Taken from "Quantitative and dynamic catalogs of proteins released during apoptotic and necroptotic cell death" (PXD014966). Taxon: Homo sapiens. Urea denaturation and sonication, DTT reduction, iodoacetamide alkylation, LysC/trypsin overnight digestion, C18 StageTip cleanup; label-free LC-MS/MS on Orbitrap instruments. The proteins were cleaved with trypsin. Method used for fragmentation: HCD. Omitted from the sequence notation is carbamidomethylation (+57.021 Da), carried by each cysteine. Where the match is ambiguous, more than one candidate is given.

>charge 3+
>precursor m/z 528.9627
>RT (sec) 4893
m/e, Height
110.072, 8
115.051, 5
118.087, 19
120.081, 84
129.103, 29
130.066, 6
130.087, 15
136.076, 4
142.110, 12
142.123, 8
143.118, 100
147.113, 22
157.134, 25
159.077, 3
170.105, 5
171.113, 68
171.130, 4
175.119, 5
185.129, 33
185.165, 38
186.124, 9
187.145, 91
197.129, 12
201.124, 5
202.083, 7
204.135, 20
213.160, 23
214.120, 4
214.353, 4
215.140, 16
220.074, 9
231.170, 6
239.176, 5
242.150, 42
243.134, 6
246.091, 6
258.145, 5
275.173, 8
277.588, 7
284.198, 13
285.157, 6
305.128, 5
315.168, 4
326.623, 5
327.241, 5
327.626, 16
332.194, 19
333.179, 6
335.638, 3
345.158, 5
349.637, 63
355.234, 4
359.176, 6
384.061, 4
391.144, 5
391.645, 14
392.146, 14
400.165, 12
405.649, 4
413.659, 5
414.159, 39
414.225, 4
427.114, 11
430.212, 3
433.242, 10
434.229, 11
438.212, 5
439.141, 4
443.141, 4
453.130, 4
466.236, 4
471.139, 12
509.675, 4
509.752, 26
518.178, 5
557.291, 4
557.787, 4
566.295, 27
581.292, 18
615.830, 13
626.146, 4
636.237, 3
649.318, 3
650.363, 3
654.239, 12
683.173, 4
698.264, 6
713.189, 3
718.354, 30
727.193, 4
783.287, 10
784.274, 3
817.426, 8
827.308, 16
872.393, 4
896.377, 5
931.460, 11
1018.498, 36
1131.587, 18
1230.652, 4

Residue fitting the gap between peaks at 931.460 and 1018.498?
Gap: 87.038 | Match: serine (S) | Residue mass: 87.032

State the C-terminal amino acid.
Residue: lysine (K).

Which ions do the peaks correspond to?
147.113 = y1 | 333.179 = y3 | 434.229 = y4 | 581.292 = y5 | 718.354 = y6 | 817.426 = y7 | 931.460 = y8 | 466.236 = y8++ | 1018.498 = y9 | 509.752 = y9++ | 1131.587 = y10 | 566.295 = y10++ | 1230.652 = y11 | 615.830 = y11++ | 171.113 = b2 | 242.150 = b3 | 355.234 = b4 | 129.103 = y1-H2O | 130.087 = y1-NH3 | 258.145 = y2-H2O | 130.066 = y2-NH3++ | 315.168 = y3-H2O | 557.291 = y10-H2O++ | 557.787 = y10-NH3++ | 143.118 = a2 | 327.241 = a4 | 157.134 = int LA-CO | 159.077 = int TG | 185.129 = int LA | 185.165 = int LV-CO | 186.124 = int NV-CO | 201.124 = int LS | 202.083 = int SN | 213.160 = int LV | 214.120 = int NV | 284.198 = int ALV | 438.212 = int SNVH | 110.072 = H immonium | 120.081 = F immonium

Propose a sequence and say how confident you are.
GLALVLSNVHFTGEK
Probability correct: 98%